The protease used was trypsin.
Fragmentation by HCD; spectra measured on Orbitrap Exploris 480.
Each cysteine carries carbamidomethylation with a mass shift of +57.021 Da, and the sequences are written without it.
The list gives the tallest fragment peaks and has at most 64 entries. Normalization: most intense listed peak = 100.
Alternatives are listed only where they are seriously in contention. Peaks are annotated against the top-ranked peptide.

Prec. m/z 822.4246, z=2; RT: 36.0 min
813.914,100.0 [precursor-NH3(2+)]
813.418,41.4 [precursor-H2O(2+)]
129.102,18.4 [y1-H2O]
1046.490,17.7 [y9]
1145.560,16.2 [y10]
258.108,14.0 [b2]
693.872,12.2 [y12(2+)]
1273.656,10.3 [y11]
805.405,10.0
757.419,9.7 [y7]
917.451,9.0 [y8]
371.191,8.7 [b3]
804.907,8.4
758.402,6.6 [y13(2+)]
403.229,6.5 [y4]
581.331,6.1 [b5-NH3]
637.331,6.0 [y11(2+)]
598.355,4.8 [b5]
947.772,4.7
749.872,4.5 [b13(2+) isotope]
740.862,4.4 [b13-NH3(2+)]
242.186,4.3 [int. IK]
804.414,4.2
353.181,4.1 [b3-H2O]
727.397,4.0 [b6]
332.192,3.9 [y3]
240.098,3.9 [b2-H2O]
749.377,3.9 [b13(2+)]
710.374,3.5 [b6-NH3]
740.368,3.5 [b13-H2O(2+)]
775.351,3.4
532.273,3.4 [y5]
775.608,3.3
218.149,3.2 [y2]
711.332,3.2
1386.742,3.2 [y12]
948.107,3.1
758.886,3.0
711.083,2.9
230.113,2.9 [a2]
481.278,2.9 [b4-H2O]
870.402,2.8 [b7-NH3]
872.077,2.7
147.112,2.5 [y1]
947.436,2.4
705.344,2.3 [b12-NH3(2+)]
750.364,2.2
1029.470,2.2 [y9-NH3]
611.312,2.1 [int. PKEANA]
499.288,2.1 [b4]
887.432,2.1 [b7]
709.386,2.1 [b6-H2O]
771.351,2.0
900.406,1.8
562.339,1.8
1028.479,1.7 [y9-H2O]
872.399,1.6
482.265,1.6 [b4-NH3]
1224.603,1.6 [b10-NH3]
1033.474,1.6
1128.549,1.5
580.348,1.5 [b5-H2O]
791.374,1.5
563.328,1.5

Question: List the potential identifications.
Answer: QEIKVECPKEANAK (0.99)